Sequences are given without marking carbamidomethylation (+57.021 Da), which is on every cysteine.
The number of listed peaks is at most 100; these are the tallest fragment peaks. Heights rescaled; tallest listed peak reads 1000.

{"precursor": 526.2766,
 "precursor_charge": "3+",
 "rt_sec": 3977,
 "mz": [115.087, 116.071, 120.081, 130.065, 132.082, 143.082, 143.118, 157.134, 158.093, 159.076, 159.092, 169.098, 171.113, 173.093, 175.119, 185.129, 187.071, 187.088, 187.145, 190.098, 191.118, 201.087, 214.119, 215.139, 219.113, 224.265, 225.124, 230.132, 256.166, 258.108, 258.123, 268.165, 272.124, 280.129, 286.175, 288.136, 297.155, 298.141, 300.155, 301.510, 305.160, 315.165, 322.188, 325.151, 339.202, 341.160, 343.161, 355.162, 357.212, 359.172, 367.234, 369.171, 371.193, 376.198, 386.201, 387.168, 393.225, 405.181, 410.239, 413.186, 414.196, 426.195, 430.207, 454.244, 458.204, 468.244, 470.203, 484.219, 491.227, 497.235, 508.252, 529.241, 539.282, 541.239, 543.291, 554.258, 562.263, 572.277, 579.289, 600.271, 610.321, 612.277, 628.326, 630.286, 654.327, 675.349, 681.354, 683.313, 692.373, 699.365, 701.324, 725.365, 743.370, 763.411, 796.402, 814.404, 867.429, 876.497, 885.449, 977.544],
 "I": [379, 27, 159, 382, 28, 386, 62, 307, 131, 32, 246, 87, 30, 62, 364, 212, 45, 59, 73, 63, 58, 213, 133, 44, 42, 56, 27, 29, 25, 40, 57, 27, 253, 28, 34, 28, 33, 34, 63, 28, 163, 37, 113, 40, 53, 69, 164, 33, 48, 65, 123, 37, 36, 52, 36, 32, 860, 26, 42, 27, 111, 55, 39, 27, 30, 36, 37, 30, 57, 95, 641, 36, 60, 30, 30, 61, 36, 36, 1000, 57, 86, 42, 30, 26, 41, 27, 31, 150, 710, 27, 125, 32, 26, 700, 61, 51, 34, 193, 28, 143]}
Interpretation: AAAEAWTLALADAFR (near certain)
Molecular formula: C72H109N19O21
Calculated monoisotopic mass: 1575.8045 Da
Matched intensity: 80%
Cleavages seen: 13 of 14
Protein match: SDR family NAD(P)-dependent oxidoreductase (OGH68_04265, A0ABY6I1P9)
Organism: Streptomyces peucetius
Observed mass: 1575.808 Da
Marked peaks: 579.289 = y5, 393.225 = y3, 692.373 = y6, 763.411 = y7, 508.252 = y4, 143.082 = b2, 115.087 = a2, 175.119 = y1, 157.134 = int(LA-CO), 272.124 = int(AAE), 159.092 = imm. W, 201.087 = int(AE), 185.129 = int(LA), 876.497 = y8, 343.161 = b4, 305.160 = y2-NH3, 120.081 = imm. F, 683.313 = b7-H2O, 977.544 = y9, 214.119 = b3, 158.093 = y1-NH3, 701.324 = b7, 322.188 = y2, 414.196 = b5, 187.145 = int(TL-CO), 341.160 = int(AWT-H2O), 359.172 = int(AWT), 300.155 = int(LAD), 173.093 = int(AE-CO), 796.402 = b8-H2O, 191.118 = int(AF-CO), 258.123 = int(AW), 491.227 = y4-NH3, 376.198 = y3-NH3, 814.404 = b8, 187.071 = int(AD), 215.139 = int(TL), 219.113 = int(AF), 258.108 = int(ADA), 325.151 = b4-H2O, 315.165 = a4, 386.201 = a5, 371.193 = int(ALAD), 562.263 = y5-NH3, 286.175 = int(TLA), 867.429 = b9-H2O, 159.076 = int(AD-CO), 387.168 = int(EAW), 458.204 = int(AEAW), 288.136 = int(WT), 885.449 = b9, 268.165 = int(TLA-H2O), 675.349 = y6-NH3, 405.181 = int(ADAF), 256.166 = int(ALA)

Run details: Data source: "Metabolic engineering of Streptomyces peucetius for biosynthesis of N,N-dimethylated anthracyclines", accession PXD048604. The sample was sourced from Streptomyces peucetius subsp. caesius. The proteins were cleaved with trypsin. Mass spectrometer Q Exactive HF, fragmentation HCD.